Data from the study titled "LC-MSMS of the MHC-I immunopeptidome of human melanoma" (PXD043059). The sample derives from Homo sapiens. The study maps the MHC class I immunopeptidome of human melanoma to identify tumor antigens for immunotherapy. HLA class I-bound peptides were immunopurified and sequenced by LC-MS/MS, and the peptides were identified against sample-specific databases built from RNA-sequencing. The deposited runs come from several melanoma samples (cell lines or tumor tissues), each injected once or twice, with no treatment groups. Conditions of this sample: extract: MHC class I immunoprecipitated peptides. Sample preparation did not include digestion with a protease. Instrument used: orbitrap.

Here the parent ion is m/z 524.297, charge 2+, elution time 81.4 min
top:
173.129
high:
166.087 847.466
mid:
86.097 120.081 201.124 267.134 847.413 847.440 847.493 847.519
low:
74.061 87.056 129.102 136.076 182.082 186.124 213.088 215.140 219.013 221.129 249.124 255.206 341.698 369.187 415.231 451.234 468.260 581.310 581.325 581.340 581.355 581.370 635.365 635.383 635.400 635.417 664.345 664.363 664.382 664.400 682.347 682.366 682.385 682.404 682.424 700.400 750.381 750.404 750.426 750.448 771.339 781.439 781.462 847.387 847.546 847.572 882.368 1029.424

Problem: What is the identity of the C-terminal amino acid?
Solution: Residue: phenylalanine (F).

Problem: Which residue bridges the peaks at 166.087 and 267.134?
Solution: Between the peaks lies a gap of 101.047, matching threonine (T), for which the residue mass is 101.048.

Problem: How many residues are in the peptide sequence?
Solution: 9 residues.

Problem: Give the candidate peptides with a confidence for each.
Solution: SLPDRVLTF
Posterior probability: 85%
Runners-up: SLPDRLVTF (10%)

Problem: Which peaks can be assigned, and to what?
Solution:
166.087: y_1+ +F
267.134: y_2+ +T
635.383: y_5+ +RVL
847.466: y_7+ +PD
201.124: b_2+ +SL
781.462: b_7+
249.124: y_2-H2O+
415.231: y_7-H2O++
173.129: a_2+
213.088: internal PD
215.140: internal LT
369.187: internal PDR
468.260: internal PDRV
581.340: internal PDRVL
682.385: internal PDRVLT
74.061: imm(T)
86.097: imm(L/I)
120.081: imm(F)

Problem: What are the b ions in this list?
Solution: b2 and b7.